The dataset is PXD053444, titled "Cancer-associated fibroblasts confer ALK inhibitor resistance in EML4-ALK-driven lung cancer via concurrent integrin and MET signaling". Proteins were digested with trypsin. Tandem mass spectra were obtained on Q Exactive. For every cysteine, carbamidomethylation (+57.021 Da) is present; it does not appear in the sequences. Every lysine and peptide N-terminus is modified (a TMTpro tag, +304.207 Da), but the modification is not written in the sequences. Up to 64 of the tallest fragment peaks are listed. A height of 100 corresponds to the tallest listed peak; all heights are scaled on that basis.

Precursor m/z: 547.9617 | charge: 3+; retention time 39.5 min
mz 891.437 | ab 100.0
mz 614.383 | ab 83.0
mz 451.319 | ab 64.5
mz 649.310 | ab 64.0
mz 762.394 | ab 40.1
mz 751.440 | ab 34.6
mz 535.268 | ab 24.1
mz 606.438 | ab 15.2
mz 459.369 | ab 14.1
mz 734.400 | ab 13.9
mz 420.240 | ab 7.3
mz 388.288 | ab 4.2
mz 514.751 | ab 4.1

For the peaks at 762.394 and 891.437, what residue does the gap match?
The gap amounts to 129.043; the matching residue is glutamate (E) at residue mass 129.043.

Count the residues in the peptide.
A total of 8 residues.

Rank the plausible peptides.
DDNLEHYK
Confidence: 0.99

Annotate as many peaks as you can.
y1 = 451.32; y2 = 614.38; y3 = 751.44; b1 = 420.24; b2 = 535.27; b3 = 649.31; b4 = 762.39; b5 = 891.44; b6 2+ = 514.75; a4 = 734.40